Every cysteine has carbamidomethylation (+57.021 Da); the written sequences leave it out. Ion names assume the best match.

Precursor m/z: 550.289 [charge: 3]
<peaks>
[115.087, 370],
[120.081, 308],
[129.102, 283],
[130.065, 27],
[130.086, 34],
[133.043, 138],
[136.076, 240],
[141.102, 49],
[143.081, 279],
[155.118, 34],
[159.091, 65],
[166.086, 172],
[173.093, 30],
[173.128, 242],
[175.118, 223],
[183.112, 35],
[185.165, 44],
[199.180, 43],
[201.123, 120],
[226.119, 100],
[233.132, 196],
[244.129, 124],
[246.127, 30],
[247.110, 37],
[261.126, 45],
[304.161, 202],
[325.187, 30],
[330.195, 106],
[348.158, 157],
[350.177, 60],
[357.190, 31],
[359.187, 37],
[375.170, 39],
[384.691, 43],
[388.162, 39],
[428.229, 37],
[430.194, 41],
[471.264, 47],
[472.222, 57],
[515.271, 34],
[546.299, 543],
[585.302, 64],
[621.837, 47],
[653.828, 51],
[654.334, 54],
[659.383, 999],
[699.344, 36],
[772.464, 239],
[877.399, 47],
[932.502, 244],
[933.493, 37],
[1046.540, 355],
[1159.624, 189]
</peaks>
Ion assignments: [(659.383, "y4"), (546.299, "y3"), (115.087, "a2"), (1046.540, "y7"), (143.081, "b2"), (932.502, "y6"), (173.128, "TV-CO internal"), (772.464, "y5"), (175.118, "y1"), (304.161, "y2"), (233.132, "M[Oxidation]I-CO internal"), (1159.624, "y8"), (348.158, "TVM[Oxidation] internal"), (133.043, "imm C(cam)"), (244.129, "b3"), (201.123, "TV internal"), (330.195, "y4 2+"), (226.119, "b3-H2O"), (585.302, "b6-H2O"), (472.222, "b5-H2O"), (654.334, "y9 2+ 13C"), (653.828, "y9 2+"), (621.837, "y9-CH4SO 2+"), (261.126, "M[Oxidation]I internal"), (388.162, "INC internal"), (375.170, "M[Oxidation]IN internal"), (247.110, "VM[Oxidation] internal"), (699.344, "b7-H2O"), (183.112, "TV-H2O internal"), (325.187, "b4-H2O"), (173.093, "AT internal")]
Best candidate: AATVM[Oxidation]INCLLK[GG]ER [very strong]
From protein: Maestro heat-like repeat-containing protein family member 1 (Mroh1, E0CZ22)
Organism: Mus musculus
Measured neutral mass: 1647.845 Da
Order not fixed by the main ion series: none

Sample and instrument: Source species: Mus musculus. Sample conditions: material: macrophages; treatment: interleukin-4; extract: K-ε-GG ubiquitin remnant peptide enrichment. Proteolysis: trypsin. Recorded with HCD fragmentation (instrument: Q Exactive).